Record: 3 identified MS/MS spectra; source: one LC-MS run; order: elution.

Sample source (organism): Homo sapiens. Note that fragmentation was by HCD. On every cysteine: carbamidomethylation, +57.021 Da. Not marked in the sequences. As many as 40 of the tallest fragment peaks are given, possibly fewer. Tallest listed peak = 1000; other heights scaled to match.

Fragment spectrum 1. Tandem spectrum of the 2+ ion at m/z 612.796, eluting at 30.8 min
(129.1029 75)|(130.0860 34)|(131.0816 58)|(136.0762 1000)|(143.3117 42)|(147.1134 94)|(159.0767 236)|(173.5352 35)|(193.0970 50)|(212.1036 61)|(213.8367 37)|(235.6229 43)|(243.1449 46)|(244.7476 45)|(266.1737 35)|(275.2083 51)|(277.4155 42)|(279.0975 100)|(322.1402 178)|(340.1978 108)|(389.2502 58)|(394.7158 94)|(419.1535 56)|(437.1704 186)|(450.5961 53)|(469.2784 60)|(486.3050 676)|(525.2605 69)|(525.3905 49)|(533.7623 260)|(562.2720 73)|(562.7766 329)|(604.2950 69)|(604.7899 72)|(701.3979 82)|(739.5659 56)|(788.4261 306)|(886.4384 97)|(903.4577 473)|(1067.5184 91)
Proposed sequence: TGYDSSQPNKK - 0.99
Modifications: none
Calculated mass: 1223.5782 Da
Source protein: Glucose 1,6-bisphosphate synthase (PGM2L1, Q6PCE3)
Residues: 533-543
Explained peaks: y1-H2O at 129.1029, y1-NH3 at 130.0860, a2 at 131.0816, imm. Y at 136.0762, y1 at 147.1134, b2 at 159.0767, internal PN at 212.1036, internal NK at 243.1449, y2 at 275.2083, internal YD at 279.0975, b3 at 322.1402, internal PNK at 340.1978, y3 at 389.2502, y7²⁺ at 394.7158, b4-H2O at 419.1535, b4 at 437.1704, y4-NH3 at 469.2784, y4 at 486.3050, y9²⁺ at 533.7623, y10²⁺ at 562.2720, y6 at 701.3979, y7 at 788.4261, y8-NH3 at 886.4384, y8 at 903.4577

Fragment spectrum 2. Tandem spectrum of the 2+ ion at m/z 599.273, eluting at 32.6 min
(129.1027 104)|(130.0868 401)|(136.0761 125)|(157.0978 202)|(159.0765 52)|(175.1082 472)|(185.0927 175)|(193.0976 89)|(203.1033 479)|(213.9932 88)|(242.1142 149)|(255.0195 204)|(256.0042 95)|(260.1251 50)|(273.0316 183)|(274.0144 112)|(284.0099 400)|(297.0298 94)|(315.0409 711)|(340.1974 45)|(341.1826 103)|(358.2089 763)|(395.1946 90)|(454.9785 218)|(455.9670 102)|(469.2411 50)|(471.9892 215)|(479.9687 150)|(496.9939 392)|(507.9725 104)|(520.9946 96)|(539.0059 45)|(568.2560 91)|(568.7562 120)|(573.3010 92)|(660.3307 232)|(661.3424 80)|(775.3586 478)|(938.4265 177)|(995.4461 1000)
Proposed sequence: TTGYDSSQPNK - 0.99
Modifications: none
Calculated mass: 1196.5309 Da
Source protein: Glucose 1,6-bisphosphate synthase (PGM2L1, Q6PCE3)
Residues: 532-542
Explained peaks: y1-H2O at 129.1027, y1-NH3 at 130.0868, imm. Y at 136.0761, internal TG at 159.0765, a2 at 175.1082, b2-H2O at 185.0927, b2 at 203.1033, b3-H2O at 242.1142, b3 at 260.1251, y3-H2O at 340.1974, y3-NH3 at 341.1826, y3 at 358.2089, y4-NH3 at 469.2411, y5 at 573.3010, y6 at 660.3307, y7 at 775.3586, y8 at 938.4265, y9 at 995.4461

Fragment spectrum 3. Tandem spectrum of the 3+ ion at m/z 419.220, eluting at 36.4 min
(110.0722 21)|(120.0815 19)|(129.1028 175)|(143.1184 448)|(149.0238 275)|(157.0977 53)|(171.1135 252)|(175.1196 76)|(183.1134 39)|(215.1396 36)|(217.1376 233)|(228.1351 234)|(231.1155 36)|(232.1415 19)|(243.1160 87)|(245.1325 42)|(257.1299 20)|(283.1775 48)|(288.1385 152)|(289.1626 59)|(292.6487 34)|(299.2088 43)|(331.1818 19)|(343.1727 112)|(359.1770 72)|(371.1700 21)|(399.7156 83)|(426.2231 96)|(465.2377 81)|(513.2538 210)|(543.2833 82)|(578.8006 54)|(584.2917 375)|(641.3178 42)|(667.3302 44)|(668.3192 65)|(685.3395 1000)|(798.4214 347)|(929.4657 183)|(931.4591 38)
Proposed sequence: VAGVMITASHNR - 0.90
Modifications: none
Calculated mass: 1254.6503 Da
Source protein: Glucose 1,6-bisphosphate synthase (PGM2L1, Q6PCE3)
Residues: 167-178
Explained peaks: imm. H at 110.0722, internal GV-CO at 129.1028, a2 at 143.1184, internal GV at 157.0977, b2 at 171.1135, y1 at 175.1196, internal IT at 215.1396, internal MI-CO at 217.1376, b3 at 228.1351, internal VM at 231.1155, internal MI at 245.1325, y4²⁺ at 257.1299, internal GVM at 288.1385, y2 at 289.1626, y5²⁺ at 292.6487, y6²⁺ at 343.1727, internal AGVM at 359.1770, y7²⁺ at 399.7156, y3 at 426.2231, y8²⁺ at 465.2377, y4 at 513.2538, y10²⁺ at 543.2833, y11²⁺ at 578.8006, y5 at 584.2917, y6-H2O at 667.3302, y6-NH3 at 668.3192, y6 at 685.3395, y7 at 798.4214, y8 at 929.4657